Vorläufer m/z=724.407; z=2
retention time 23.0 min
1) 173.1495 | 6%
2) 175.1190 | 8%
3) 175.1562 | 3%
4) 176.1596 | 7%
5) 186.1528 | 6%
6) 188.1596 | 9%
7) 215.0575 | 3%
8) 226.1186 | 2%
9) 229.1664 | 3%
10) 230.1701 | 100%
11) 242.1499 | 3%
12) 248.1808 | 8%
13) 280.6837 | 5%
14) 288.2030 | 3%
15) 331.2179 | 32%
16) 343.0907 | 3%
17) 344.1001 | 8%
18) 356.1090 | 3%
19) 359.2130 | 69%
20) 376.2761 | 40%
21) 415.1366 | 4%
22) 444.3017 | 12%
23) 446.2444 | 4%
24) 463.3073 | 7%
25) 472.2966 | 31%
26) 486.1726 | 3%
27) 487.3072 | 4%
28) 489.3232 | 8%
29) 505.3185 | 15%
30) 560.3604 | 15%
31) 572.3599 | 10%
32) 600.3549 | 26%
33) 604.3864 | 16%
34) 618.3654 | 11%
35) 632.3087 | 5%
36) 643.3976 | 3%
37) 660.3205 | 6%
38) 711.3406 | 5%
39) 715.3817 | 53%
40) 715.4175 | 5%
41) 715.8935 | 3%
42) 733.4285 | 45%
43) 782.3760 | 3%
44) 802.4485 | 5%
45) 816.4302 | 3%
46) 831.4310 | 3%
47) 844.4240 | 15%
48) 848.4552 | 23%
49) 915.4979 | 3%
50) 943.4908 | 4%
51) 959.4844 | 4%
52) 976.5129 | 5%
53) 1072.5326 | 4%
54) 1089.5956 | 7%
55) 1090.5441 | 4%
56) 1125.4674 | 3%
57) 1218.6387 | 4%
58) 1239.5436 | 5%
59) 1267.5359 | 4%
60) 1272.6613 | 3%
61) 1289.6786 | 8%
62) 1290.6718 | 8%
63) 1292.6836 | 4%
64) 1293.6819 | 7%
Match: (tmt)-ELQDEVEK(tmt) (likely, 70%); alternatively something else (unlikely, 30%)
Precursor neutral mass: 1446.799 Da
Fragment annotation: {"230.1701": "tag ion", "242.1499": "int. LQ", "331.2179": "a1", "359.2130": "b1", "376.2761": "y1", "444.3017": "a2", "472.2966": "b2", "487.3072": "y2-H2O", "505.3185": "y2", "572.3599": "a3", "600.3549": "b3", "604.3864": "y3", "715.3817": "b4", "715.4175": "y4-H2O", "715.8935": "p-NH3^2", "733.4285": "y4", "816.4302": "a5", "831.4310": "y5-NH3", "844.4240": "b5", "848.4552": "y5", "915.4979": "a6", "943.4908": "b6", "959.4844": "y6-NH3", "976.5129": "y6", "1072.5326": "b7", "1089.5956": "y7"}

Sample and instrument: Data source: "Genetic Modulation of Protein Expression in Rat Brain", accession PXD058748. Taxon: Rattus norvegicus. Sample conditions: material: whole brain. Protease for the digest: trypsin. Mass spectrometer Orbitrap Fusion, fragmentation HCD.